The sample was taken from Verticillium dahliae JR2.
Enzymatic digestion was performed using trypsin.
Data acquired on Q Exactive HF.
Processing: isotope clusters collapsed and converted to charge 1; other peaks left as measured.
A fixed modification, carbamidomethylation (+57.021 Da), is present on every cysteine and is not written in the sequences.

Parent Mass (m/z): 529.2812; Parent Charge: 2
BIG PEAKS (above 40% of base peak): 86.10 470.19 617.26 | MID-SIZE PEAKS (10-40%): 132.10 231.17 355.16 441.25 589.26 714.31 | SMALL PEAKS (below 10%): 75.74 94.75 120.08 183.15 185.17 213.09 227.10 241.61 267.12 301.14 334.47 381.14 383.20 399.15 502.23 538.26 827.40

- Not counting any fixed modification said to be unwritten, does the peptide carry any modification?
  Nope.

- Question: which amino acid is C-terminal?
  Leucine or isoleucine, symbol L/I.

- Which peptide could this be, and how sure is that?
  DPEGAFPIVL (confidence 99%)

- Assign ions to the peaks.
  86.10 = imm(L/I), 120.08 = imm(F), 132.10 = y1, 213.09 = b2, 227.10 = internal-PE, 231.17 = y2, 355.16 = internal-PEGA, 381.14 = b4-H2O, 399.15 = b4, 470.19 = b5, 502.23 = internal-PEGAF, 589.26 = a6, 617.26 = b6, 714.31 = b7, 827.40 = b8

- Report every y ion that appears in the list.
  y1 and y2.

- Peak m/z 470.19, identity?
  The ion at m/z 470.19 is b5, corresponding to the first 5 residues (DPEGA), charge 1+.